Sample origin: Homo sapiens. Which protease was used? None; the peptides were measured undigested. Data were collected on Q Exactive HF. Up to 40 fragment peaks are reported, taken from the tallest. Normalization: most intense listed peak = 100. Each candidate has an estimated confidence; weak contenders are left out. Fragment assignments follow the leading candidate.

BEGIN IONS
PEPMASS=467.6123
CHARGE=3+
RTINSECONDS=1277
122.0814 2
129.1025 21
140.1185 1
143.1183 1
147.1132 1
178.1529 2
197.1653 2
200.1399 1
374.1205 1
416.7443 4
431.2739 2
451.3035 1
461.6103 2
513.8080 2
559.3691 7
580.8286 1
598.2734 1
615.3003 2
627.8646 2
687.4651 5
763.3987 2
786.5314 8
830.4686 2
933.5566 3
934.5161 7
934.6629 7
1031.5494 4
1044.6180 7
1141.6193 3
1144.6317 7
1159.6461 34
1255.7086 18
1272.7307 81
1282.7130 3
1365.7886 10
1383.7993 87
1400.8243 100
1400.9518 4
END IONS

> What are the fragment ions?
mz,ion
129.10,y1-H2O+
147.11,y1+
374.12,int(DEE)
431.27,y3+
461.61,precursor-H2O+++
513.81,y8-H2O++
559.37,y4+
598.27,b5-NH3+
615.30,b5+
627.86,b10++
687.47,y5+
786.53,y6+
1044.62,y8+
1159.65,y9+
1255.71,y10-NH3+
1272.73,y10+
1400.82,precursor+

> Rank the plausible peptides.
KLDEEVKKRQK
Conf.: very strong

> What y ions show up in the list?
y1, y3, y4, y5, y6, y8, y9 and y10.